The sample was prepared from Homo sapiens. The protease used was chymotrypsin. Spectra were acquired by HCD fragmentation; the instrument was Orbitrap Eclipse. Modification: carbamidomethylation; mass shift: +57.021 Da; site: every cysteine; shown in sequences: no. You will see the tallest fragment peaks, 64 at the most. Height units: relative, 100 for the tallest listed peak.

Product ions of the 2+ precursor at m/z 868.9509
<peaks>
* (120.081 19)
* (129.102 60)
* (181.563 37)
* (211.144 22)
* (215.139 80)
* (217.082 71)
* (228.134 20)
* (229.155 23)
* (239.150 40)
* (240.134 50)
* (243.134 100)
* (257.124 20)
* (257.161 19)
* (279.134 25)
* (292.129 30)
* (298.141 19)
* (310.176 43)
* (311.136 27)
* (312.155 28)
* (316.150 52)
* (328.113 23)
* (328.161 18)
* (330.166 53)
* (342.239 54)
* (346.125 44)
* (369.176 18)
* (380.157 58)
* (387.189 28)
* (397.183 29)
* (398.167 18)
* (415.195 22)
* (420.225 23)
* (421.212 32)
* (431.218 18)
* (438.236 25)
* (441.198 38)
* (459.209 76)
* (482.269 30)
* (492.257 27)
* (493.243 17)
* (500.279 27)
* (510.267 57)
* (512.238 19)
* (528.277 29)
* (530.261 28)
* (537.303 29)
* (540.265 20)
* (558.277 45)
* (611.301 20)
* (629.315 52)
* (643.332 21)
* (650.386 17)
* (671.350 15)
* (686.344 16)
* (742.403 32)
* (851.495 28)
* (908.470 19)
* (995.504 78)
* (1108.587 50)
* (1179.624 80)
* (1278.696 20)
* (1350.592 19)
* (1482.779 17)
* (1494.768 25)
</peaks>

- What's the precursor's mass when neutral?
  1735.887 Da. Working: subtract the proton mass 1.00728 from the m/z, then multiply by 2.

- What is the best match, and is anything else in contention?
  LESEVAISEELVQKY - 99%

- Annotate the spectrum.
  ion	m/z
y2	310.176
y3	438.236
y4	537.303
y5	650.386
y7	908.470
y8	995.504
y9	1108.587
y10	1179.624
y11	1278.696
y13	1494.768
b2	243.134
b3	330.166
b4	459.209
b5	558.277
b6	629.315
b7	742.403
y3-H2O	420.225
y3-NH3	421.212
b3-H2O	312.155
b4-H2O	441.198
b5-H2O	540.265
b6-H2O	611.301
a2	215.139
ES internal	217.082
VQ internal	228.134
QK internal	257.161
SEV-H2O internal	298.141
SEV internal	316.150
ESE-H2O internal	328.113
ESE internal	346.125
SEVA internal	387.189

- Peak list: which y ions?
  y2, y3, y4, y5, y7, y8, y9, y10, y11 and y13.

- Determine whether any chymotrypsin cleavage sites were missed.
  The sequence shows 2: after L1 and L11.

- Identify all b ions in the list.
  b2, b3, b4, b5, b6 and b7.

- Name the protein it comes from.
  Reticulon-4 (RTN4, Q9NQC3), residues 1077 to 1091.